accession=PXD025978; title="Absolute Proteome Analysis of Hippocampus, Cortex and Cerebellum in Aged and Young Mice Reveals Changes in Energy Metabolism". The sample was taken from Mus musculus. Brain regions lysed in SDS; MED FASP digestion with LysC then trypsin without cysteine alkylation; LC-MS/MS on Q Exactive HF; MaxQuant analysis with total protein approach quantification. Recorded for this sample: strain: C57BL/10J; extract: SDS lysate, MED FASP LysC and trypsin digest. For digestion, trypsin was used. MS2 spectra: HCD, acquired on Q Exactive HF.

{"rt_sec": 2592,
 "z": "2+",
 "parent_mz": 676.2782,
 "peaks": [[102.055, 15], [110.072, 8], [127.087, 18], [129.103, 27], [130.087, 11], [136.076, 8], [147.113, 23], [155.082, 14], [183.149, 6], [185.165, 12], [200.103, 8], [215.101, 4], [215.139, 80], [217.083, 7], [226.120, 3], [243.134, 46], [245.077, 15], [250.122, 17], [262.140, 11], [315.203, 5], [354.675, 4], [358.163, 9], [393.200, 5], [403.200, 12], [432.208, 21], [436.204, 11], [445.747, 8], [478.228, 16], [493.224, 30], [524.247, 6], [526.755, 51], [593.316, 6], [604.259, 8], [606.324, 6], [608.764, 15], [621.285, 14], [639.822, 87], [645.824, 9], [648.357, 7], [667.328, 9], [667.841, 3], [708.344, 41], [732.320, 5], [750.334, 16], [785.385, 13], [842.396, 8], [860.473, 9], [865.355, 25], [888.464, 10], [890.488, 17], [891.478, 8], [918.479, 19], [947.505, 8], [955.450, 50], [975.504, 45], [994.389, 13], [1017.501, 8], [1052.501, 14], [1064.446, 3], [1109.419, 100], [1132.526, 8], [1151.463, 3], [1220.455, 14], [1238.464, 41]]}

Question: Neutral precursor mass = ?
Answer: It comes to 1350.542 Da, via (m/z − 1.00728) × 2.

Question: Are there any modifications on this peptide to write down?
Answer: No, there is none to report.

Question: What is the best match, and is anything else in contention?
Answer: IEDEDEQGWCK
Confidence in the match: secure, 99%

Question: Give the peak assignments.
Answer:
Imm-E 102.06
y1-H2O 129.10
y1-NH3 130.09
y1 147.11
a2 215.14
internal-ED-CO 217.08
b2 243.13
internal-ED 245.08
y2 250.12
b3 358.16
y3 436.20
y4 493.22
y5-NH3 604.26
y5 621.29
y6-H2O 732.32
y6 750.33
y7 865.36
y8 994.39
y9 1109.42
y10-H2O 1220.46
y10 1238.46

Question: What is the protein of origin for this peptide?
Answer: Protein kinase C and casein kinase substrate in neurons protein 2 (Pacsin2, Q9WVE8), residues 456 to 466.

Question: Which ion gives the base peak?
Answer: The identity of the m/z 1109.419 peak is y9: the last 9 residues (DEDEQGWCK), charge 1+.

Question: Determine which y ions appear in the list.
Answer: y1, y2, y3, y4, y5, y6, y7, y8, y9 and y10.

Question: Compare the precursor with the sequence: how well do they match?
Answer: Theoretical m/z = 676.2772, thus error = +1.5 ppm.